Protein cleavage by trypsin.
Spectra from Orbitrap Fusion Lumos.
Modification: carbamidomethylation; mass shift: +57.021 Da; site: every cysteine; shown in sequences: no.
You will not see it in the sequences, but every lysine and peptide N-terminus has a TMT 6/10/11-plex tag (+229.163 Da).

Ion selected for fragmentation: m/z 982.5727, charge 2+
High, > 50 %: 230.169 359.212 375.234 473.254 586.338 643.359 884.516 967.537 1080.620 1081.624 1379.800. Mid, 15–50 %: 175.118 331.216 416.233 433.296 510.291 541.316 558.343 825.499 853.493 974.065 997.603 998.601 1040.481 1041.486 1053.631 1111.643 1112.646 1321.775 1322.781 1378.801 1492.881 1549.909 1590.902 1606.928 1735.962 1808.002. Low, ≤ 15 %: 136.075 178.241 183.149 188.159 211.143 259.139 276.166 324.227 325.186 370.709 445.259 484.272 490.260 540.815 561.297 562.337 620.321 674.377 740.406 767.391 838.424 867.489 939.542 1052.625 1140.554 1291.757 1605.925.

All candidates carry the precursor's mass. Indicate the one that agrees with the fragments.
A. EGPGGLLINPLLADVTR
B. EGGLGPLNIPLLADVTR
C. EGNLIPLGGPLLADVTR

EGGLGPLNIPLLADVTR, listed as B.

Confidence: confident
Assignments: y1 (175.118), y2 (276.166), y3 (375.234), y4 (490.260), y5 (561.297), y6 (674.377), y8 (884.516), y9 (997.603), y10 (1111.643), y12 (1321.775), y13 (1378.801), y16 (1605.925), b1 (359.212), b2 (416.233), b3 (473.254), b4 (586.338), b5 (643.359), b6 (740.406), b7 (853.493), b8 (967.537), b9 (1080.620), y2-NH3 (259.139), y8-NH3 (867.489), a1 (331.216), a3 (445.259), a4 (558.343), a7 (825.499), a8 (939.542), a9 (1052.625), internal PL-CO (183.149), internal PL (211.143), internal IPL (324.227), internal PLN (325.186), internal PLLAD (510.291), cleaved tag (230.169), y9 isotope (998.601), a9 isotope (1053.631), y10 isotope (1112.646)